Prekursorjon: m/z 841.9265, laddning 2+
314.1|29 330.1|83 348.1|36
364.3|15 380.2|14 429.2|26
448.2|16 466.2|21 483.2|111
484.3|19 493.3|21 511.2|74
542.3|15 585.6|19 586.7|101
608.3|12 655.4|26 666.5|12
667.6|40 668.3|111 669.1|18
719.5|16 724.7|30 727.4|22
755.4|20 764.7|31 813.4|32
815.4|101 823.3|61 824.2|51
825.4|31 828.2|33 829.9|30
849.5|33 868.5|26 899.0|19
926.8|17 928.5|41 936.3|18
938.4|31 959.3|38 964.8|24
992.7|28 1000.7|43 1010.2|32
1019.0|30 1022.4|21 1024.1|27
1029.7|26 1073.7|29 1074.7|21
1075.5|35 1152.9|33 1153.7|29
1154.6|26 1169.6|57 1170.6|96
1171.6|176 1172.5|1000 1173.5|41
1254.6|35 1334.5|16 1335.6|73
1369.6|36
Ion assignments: y2 +ER[+10.0083] (314.1), y3 +D (429.2), y4 +L (542.3), y5 +L (655.4), y6 +C[+57.0215] (815.4), y7 +L (928.5), y8 +F (1075.5), y9 +P (1172.5), y9++ (586.7), y10 +Y (1335.6), y10++ (668.3), b3 +FSL (348.1), b4 +Y (511.2), b5 +P (608.3), b6 +F (755.4), b7 +L (868.5), b10 +C[+57.0215]LL (1254.6), b11 +D (1369.6), b3-H2O (330.1), b4-H2O (493.3), a4 (483.2), a6 (727.4), y9 iso1 (1173.5)
Best candidate: FSLYPFLC[+57.0215]LLDER[+10.0083] [confident]
Explained intensity: 60% | Cleavages seen: 9 of 12 | Organism: Homo sapiens | Order not shown by the fragments: F1-L3, E12-R13

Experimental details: Species sampled: Homo sapiens. Sample details: strain: 293T; material: cell lysate; extract: streptavidin affinity purification. Digestion enzyme: trypsin. The instrument was LTQ Orbitrap Velos. Fragments were measured at unit resolution, so match them within 0.5 m/z.